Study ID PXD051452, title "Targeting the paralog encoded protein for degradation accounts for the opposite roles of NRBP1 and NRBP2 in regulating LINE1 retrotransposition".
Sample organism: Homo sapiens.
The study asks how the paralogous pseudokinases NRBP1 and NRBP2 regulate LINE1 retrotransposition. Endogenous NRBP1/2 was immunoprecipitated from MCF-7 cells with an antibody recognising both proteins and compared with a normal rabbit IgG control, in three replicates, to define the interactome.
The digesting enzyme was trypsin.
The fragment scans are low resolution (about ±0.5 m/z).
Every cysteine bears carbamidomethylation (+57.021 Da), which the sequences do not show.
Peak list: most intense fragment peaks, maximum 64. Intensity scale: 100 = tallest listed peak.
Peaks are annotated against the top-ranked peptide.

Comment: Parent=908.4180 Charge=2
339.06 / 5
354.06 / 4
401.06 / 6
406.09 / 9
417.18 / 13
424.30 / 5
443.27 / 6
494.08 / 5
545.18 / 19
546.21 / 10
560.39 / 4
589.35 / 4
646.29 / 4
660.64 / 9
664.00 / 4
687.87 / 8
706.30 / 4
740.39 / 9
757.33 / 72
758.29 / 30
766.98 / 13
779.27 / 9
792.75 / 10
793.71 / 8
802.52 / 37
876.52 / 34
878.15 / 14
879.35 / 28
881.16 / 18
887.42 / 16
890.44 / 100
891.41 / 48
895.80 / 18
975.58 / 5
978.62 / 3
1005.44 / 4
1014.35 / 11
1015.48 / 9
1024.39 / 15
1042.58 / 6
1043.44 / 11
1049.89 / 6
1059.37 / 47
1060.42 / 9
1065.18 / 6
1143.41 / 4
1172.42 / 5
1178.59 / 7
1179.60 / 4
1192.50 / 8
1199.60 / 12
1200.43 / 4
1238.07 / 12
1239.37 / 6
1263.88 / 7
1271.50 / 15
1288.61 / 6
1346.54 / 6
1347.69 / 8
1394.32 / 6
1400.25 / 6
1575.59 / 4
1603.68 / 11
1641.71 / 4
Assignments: y4 417.18; y5 545.18; a6 589.35; a7 646.29; y7-NH3 740.39; y7 757.33; y7 isotope 758.29; y14++ 766.98; y15++ or b8 802.52; y9 1014.35; b10-NH3 1042.58; b10 1059.37; b10 isotope 1060.42; y11 1199.60; y11 isotope 1200.43; b12 1271.50; y12 1346.54; y15 1603.68; b16 1641.71
Sequence: LVAGEM(+15.99)GQNE(+14.02)PDQGGQR
Conf.: highly likely
PTMs: oxidation on M6 and methylation on E10
Molecular formula: C72H118N24O29S
Calculated monoisotopic mass: 1814.8217 Da
Mass error: -0.2 ppm
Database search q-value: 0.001
Source protein: 3-hydroxyacyl-CoA dehydrogenase type-2 (HSD17B10, Q99714)
Location: 131-147
Taxon: Homo sapiens
Measured neutral mass: 1814.821 Da
Residues whose order the peaks leave open: L1-V2, G4-E5, G7-Q8, N9-E10, P11-D12, G14-Q16